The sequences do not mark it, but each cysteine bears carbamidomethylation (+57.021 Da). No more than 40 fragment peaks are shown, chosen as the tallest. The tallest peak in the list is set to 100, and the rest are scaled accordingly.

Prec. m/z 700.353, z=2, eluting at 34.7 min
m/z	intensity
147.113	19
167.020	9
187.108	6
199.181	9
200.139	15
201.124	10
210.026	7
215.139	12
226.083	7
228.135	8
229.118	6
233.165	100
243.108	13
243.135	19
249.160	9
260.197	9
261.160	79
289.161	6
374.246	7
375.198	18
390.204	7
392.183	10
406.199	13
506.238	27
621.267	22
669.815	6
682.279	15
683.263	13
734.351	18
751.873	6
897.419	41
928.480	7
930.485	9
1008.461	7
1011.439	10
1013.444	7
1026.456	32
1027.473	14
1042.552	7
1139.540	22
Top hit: LFIEYIDMNNK
Estimated confidence: 0.99
Explained intensity: 70% | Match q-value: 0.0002 | Observed mass: 1398.691 Da | Residues whose order the peaks leave open: L1-F2
Ions assigned: 147.113: y1, 201.124: int ID-CO, 215.139: int IE-CO, 229.118: int ID, 233.165: a2, 243.135: int IE, 261.160: b2, 374.246: b3, 375.198: y3, 390.204: int FIE, 392.183: int YID, 406.199: int IEY, 506.238: y4, 621.267: y5, 734.351: y6, 897.419: y7, 1026.456: y8, 1139.540: b9

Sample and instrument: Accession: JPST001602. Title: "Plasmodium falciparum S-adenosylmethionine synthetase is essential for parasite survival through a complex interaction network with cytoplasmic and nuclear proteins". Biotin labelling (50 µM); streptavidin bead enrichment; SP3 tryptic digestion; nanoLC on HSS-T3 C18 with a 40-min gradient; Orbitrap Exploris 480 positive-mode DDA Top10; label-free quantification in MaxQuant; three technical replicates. The sample: organism: Plasmodium falciparum; strain: NF54; extract: streptavidin pull-down of biotinylated proteins; method: nanoLC-MS/MS Orbitrap Exploris 480 DDA positive mode. Digestion enzyme: trypsin. MS/MS fragmentation: HCD.